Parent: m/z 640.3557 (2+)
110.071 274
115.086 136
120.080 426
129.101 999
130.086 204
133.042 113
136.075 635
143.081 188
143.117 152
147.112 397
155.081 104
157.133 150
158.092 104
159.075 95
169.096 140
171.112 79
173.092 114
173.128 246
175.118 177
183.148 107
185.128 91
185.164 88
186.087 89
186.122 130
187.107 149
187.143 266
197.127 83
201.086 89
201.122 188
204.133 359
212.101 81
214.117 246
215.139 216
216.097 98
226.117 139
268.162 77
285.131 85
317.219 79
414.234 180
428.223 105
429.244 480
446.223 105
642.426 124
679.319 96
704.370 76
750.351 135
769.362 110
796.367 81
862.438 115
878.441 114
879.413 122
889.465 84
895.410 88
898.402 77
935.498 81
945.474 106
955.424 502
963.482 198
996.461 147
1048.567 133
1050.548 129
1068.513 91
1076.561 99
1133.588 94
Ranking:
#1 GRVDIYTGTLGK, probability 0.99
PTMs: none
Elemental formula: C56H94N16O18
Theoretical neutral mass: 1278.6932 Da
Mass error: +2.8 ppm
Bonds covered: 6 of 11
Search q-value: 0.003
Observed mass: 1278.697 Da
Cleavage: one end was not made by the enzyme
Residues whose order the peaks leave open: G1-D4, I5-Y6, T7-G8
Labelled peaks: 129.101 [y1-H2O]; 136.075 [immonium Y]; 147.112 [y1]; 204.133 [y2]; 130.086 [y1-NH3]; 963.482 [b9]; 187.107 [y2-NH3]; 1048.567 [y10-H2O]; 186.122 [y2-H2O]; 862.438 [b8]; 945.474 [b9-H2O]; 428.223 [b4]; 1076.561 [b10]; 1133.588 [b11]; 317.219 [y3]; 704.370 [b6]

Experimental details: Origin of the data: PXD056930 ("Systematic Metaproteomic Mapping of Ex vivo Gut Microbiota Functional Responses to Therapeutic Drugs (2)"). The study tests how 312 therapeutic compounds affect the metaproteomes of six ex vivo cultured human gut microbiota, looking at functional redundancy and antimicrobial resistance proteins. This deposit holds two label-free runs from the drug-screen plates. The sample: organism: human gut metagenome; material: feces (ex vivo cultured gut microbiota). enzyme=trypsin. Tandem mass spectra were obtained on Orbitrap Exploris 480 by means of HCD fragmentation.